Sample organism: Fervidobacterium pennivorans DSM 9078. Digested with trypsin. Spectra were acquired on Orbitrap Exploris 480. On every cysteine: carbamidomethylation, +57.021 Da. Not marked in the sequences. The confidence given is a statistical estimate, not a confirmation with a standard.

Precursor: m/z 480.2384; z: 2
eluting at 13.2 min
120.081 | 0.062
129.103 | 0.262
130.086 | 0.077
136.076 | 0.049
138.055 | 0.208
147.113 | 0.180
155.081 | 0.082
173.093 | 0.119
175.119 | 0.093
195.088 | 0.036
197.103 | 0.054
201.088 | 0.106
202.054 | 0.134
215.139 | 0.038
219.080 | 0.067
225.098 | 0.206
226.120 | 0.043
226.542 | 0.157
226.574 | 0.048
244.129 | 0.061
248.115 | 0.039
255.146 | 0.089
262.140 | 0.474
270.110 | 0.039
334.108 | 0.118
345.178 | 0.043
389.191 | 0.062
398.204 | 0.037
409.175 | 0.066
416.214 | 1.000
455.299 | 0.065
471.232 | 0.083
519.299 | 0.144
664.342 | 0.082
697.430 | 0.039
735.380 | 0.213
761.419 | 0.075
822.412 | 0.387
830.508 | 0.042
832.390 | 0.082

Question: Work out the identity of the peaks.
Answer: 175.12: y1 +R | 664.34: y6 | 735.38: y7 +A | 822.41: y8 +S | 225.10: b2 +HS | 255.15: y2-NH3 | 197.10: a2 | 471.23: p-H2O^2 | 136.08: immonium Y

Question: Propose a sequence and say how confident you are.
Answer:
* HSAGTYAPR	99%

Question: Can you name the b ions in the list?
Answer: b2.

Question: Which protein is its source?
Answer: ABC-type dipeptide transport system, periplasmic component (Ferpe_2007, H9UEW1), residues 516 to 524.